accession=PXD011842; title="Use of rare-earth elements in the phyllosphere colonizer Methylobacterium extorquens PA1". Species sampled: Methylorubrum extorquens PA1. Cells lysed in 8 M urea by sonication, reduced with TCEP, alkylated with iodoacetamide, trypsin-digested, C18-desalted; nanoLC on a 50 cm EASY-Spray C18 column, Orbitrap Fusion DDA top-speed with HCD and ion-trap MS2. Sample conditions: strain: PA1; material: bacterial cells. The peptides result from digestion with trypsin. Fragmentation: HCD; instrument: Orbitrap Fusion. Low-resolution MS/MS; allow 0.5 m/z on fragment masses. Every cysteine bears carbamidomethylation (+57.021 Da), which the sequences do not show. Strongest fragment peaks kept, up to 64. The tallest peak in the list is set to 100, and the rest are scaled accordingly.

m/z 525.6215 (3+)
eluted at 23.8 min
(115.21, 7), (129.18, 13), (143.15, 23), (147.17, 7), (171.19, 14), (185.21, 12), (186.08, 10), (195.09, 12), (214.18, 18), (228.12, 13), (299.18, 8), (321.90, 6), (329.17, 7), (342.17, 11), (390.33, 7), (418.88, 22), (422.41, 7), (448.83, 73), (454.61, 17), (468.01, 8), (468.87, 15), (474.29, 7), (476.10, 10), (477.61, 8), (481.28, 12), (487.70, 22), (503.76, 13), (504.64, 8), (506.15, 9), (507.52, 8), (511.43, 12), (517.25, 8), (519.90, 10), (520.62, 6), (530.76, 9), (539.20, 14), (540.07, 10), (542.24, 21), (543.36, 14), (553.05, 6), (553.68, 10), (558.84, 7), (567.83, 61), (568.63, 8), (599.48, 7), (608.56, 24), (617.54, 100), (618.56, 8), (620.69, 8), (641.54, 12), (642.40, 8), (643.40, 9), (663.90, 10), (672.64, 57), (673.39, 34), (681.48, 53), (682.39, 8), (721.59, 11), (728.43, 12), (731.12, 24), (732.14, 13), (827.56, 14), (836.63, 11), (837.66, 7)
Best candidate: [Carbamyl]-AVQVGHLVSHSNRK (moderate)
Neutral mass: 1573.843 Da
Labelled peaks: 617.54 (y11^2+), 567.83 (y10^2+), 672.64 (y12-18^2+), 681.48 (y12^2+), 731.12 (y13^2+), 214.18 (b2), 539.20 (y9^2+), 827.56 (y7), 129.18 (y1-18), 728.43 (y6), 481.28 (b5-17), 641.54 (y5), 342.17 (b3), 519.90 (precursor-18^3+), 468.01 (b9^2+), 558.84 (y10-18^2+), 115.21 (b1), 147.17 (y1)